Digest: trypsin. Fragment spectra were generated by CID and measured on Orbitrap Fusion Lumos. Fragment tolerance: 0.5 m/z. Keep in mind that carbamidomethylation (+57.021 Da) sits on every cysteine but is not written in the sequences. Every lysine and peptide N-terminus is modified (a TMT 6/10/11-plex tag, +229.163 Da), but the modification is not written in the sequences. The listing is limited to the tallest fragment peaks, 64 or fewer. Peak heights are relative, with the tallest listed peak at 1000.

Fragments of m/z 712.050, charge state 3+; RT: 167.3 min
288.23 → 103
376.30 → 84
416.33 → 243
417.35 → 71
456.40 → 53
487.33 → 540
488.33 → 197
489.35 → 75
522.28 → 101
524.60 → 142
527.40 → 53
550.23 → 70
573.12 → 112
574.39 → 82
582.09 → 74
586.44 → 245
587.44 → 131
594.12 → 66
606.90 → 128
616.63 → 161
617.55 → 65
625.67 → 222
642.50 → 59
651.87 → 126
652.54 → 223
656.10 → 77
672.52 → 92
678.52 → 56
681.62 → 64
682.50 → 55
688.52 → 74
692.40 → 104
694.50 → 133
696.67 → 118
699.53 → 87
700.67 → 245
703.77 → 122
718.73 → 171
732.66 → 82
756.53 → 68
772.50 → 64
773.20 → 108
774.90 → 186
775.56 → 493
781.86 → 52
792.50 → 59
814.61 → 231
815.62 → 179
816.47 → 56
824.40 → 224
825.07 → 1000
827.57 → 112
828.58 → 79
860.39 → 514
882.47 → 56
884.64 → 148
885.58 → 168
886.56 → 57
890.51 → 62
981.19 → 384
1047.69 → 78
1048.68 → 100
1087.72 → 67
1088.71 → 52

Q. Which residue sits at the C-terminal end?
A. R, arginine.

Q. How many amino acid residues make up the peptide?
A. Peptide length = 18 residues.

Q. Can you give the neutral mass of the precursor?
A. 2133.128 Da = 3 × (m/z − 1.00728).

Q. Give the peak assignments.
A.
y2 +LR 288.23
y3 +Q 416.33
y4 +A 487.33
y5 +V 586.44
y6 +L 699.53
y7 +D 814.61
y8 +A 885.58
y10 +DS 1087.72
b2 +II 456.40
b3 +A 527.40
b4 +D 642.50
b5 +N 756.53
b6 +A 827.57
b7 +G 884.64
b8 +Y 1047.69
b9^2 +D 582.09
b12^2 +SAD 718.73
b13^2 +L 774.90
b14^2 +V 824.40
b15^2 +A 860.39
b11-H2O^2 651.87
b10^2 or y11^2 625.67
y3 iso1 417.35
y4 iso1 488.33
y8 iso1 886.56
y10 iso1 1088.71

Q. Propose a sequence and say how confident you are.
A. IIADNAGYDSADLVAQLR (prob. 99%)

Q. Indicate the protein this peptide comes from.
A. T-complex protein 1 subunit beta (CCT2, P78371), residues 449 to 466.

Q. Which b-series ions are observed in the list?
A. b2, b3, b4, b5, b6, b7, b8, b9, b12, b13, b14 and b15.